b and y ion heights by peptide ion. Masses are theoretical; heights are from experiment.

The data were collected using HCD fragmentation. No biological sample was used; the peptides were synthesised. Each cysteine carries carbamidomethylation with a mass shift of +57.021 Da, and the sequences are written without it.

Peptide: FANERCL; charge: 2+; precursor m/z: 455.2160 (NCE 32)
132.102/3% y1,
219.113/15% b2,
292.133/4% y2,
333.156/2% b3,
448.234/11% y3,
577.276/14% y4,
618.299/2% b5,
691.319/100% y5,
762.356/68% y6

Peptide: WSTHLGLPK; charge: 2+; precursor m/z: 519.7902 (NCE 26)
147.113/17% y1,
244.166/100% y2,
274.119/21% b2,
332.711/9% y6++,
357.250/7% y3,
383.235/38% y7++,
398.211/2% b7++,
414.271/26% y4,
426.751/28% y8++,
446.737/1% b8++,
512.225/6% b4,
527.355/24% y5,
625.309/13% b5,
664.414/28% y6,
682.331/10% b6,
765.462/58% y7,
795.415/57% b7,
852.494/64% y8,
892.468/6% b8

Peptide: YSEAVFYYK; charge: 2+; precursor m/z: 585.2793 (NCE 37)
147.113/40% y1,
251.103/30% b2,
310.176/100% y2,
360.192/1% y5++,
380.145/7% b3,
451.182/8% b4,
473.239/69% y3,
550.251/3% b5,
620.308/61% y4,
697.319/3% b6,
719.376/17% y5,
790.413/20% y6,
919.456/13% y7,
1006.488/19% y8